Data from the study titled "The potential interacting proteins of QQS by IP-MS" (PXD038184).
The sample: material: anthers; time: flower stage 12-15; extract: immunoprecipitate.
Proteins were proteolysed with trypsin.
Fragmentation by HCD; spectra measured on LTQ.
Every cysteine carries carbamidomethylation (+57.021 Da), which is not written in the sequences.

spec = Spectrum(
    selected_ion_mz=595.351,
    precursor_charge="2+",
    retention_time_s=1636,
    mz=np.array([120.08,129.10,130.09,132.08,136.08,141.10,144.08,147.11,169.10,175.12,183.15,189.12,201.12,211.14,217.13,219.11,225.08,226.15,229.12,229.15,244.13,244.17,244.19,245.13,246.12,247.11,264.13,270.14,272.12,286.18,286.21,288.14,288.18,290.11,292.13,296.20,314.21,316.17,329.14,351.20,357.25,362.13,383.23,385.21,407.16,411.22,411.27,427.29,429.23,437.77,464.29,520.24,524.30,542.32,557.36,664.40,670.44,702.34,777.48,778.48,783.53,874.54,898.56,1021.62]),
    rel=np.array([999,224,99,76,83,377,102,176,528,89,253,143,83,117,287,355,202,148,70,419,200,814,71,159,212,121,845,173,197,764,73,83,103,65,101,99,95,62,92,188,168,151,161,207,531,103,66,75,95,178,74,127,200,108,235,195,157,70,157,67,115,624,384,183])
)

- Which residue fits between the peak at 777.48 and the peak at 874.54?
  The observed gap, 97.06, agrees with the residue mass of proline (P), 97.05.

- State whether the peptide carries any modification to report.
  Modifications to report: none.

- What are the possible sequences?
  APFPLSLIFGK [99%]

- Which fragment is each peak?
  {"147.11": "y1", "351.20": "y3", "464.29": "y4", "664.40": "y6", "777.48": "y7", "874.54": "y8", "437.77": "y8^2", "1021.62": "y9", "169.10": "b2", "316.17": "b3", "129.10": "y1-H2O", "130.09": "y1-NH3", "141.10": "a2", "296.20": "int LSL-H2O", "314.21": "int LSL", "427.29": "int LSLI", "120.08": "F immonium"}

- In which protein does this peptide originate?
  Glycine-rich protein 20 (GRP20, Q9LY07), residues 2 to 12; the same sequence is also encoded elsewhere (other genes: 2).

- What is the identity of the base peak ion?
  That's F immonium at m/z 120.08, in other words the immonium ion of phenylalanine.